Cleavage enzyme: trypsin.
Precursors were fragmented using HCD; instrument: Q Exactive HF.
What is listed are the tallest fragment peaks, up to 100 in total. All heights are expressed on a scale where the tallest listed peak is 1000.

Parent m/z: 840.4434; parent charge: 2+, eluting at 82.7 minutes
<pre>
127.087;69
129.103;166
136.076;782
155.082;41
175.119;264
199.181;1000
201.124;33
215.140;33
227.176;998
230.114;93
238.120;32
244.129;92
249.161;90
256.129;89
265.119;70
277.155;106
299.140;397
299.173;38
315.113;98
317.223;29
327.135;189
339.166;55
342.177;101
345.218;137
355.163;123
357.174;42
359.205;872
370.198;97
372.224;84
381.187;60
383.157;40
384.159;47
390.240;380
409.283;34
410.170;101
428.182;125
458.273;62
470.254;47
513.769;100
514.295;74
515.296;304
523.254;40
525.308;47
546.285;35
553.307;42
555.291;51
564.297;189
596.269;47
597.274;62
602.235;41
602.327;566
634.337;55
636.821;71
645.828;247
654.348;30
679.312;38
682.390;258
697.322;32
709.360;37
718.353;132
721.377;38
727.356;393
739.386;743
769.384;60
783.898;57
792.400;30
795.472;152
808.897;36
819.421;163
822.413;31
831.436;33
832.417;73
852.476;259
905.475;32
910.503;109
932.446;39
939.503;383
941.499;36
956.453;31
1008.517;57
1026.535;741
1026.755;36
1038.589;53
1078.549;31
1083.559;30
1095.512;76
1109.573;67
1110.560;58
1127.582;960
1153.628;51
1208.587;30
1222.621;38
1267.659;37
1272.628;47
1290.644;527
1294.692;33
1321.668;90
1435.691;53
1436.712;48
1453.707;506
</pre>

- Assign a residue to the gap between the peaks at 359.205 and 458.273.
  The spacing comes out at 99.068. That corresponds to valine (V), residue mass 99.068.

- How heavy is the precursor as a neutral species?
  Neutral mass: 1678.872 Da; formula: (m/z − 1.00728) × 2.

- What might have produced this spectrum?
  LIYYTSSLHSGVPSR
Confidence in the match: 99%

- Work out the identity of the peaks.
  136.08 → Imm-Y
175.12 → y_1
199.18 → a_2
201.12 → int(SL)
227.18 → b_2
244.13 → int(SGV)
249.16 → int(IY-CO)
265.12 → int(YT)
277.16 → int(IY)
299.14 → int(YY-CO)
327.14 → int(YY)
342.18 → y_3-NH3
359.21 → y_3
370.20 → y_7^2
372.22 → b_3-H2O
381.19 → int(HSGV)
390.24 → b_3
410.17 → int(YYT-H2O)
428.18 → int(YYT)
458.27 → y_4
470.25 → y_9^2
513.77 → y_10^2
515.30 → y_5
525.31 → a_4
553.31 → b_4
555.29 → y_11-H2O^2
564.30 → y_11^2
602.33 → y_6
636.82 → y_12-H2O^2
645.83 → y_12^2
654.35 → b_5
718.35 → y_13-H2O^2
721.38 → y_7-H2O
727.36 → y_13^2
739.39 → y_7
783.90 → y_14^2
831.44 → precursor-H2O^2
852.48 → y_8
939.50 → y_9
941.50 → b_8
1008.52 → y_10-H2O
1026.54 → y_10
1078.55 → b_9
1109.57 → y_11-H2O
1110.56 → y_11-NH3
1127.58 → y_11
1222.62 → b_11
1272.63 → y_12-H2O
1290.64 → y_12
1321.67 → b_12
1435.69 → y_13-H2O
1453.71 → y_13

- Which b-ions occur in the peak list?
  b2, b3, b4, b5, b8, b9, b11 and b12.

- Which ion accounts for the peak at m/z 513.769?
  The peak at m/z 513.769 is the ion y_10^2, which here means the last 10 residues (SSLHSGVPSR), charge 2+.